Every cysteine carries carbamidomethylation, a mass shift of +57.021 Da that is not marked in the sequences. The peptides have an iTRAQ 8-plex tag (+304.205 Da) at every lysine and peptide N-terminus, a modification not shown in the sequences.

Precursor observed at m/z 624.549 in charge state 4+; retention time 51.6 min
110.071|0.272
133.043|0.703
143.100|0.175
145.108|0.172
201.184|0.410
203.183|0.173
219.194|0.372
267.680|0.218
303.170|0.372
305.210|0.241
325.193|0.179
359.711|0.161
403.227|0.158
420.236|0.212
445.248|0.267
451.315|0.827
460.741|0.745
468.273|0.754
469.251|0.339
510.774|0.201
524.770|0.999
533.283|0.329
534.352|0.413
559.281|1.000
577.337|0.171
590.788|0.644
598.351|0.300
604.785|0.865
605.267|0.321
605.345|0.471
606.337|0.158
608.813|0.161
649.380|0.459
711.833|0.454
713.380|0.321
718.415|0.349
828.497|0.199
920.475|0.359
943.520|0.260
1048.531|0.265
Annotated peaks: 524.77 b6^2, 604.79 b7^2, 451.32 y1, 468.27 b1, 460.74 b5^2, 133.04 imm. C(cam), 649.38 y3-CH4SO, 711.83 b9^2, 534.35 y2-CH4SO, 303.17 b2^2, 920.48 b5, 718.42 b3, 713.38 y3, 598.35 y2, 110.07 imm. H, 1048.53 b6, 305.21 intact tag, 577.34 a2, 359.71 b3^2, 403.23 b4^2
ID: YHLSDQCVDSCLDM[Oxidation]K (almost certain)
Modified residues: oxidation on M14; Chemical formula: C90[13C]14H167N27[15N]2O35S3; Bonds covered: 11 of 14; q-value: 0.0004; Residues whose order the peaks leave open: V8-D9, S10-L12

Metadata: In terms of species, the sample is from Rattus rattus. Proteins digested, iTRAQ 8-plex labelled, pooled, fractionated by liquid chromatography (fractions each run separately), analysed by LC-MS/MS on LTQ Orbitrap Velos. Experimental condition: material: INS-1E insulinoma cells; strain: INS-1E. Proteolytic enzyme: trypsin. Fragmentation by HCD; spectra measured on LTQ Orbitrap Velos.